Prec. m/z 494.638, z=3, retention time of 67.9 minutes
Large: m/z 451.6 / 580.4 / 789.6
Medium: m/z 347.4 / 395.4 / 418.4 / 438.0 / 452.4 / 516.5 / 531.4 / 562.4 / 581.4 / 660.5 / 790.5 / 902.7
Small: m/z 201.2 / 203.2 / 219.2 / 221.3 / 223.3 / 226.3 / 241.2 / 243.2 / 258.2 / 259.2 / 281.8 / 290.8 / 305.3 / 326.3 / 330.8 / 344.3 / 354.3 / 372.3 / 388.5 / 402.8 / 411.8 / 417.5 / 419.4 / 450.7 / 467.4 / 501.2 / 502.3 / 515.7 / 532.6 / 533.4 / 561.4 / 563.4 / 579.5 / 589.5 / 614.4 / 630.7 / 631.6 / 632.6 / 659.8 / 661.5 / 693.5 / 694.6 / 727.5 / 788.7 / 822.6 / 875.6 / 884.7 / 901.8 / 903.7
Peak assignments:
ion	m/z
y2	580.4
y2^2	290.8
y3	693.5
y3^2	347.4
y4^2	411.8
b1	418.4
b2	531.4
b3	660.5
b4	789.6
b4^2	395.4
b5	902.7
b6^2	516.5
y2-H2O	562.4
y4-H2O^2	402.8
a3	632.6
y1 or b5^2	451.6
b1 isotope	419.4
y2-H2O isotope	563.4
y2 isotope	581.4
b3 isotope	661.5
y3 isotope	694.6
b4 isotope	790.5
b5 isotope	903.7
Putative IDs:
1. (itraq8)-ILEEIEK(itraq8) (prob. 0.40)
2. (itraq8)-LLEEIEK(itraq8) (prob. 0.40)
3. (itraq8)-ILEELEK(itraq8) (prob. 0.10)
4. (itraq8)-LLEELEK(itraq8) (prob. 0.10)
The sequence fits with Ile and with Leu.
Measured neutral mass: 1480.892 Da

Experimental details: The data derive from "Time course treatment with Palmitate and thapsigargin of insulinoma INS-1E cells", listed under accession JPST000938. The sample was obtained from Rattus rattus. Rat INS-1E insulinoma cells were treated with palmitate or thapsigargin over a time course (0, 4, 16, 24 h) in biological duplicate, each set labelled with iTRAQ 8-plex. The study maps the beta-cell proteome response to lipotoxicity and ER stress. The protease used was trypsin. The instrument in this experiment was LTQ Orbitrap Velos; ions were fragmented by CID. Fragment tolerance: 0.5 m/z.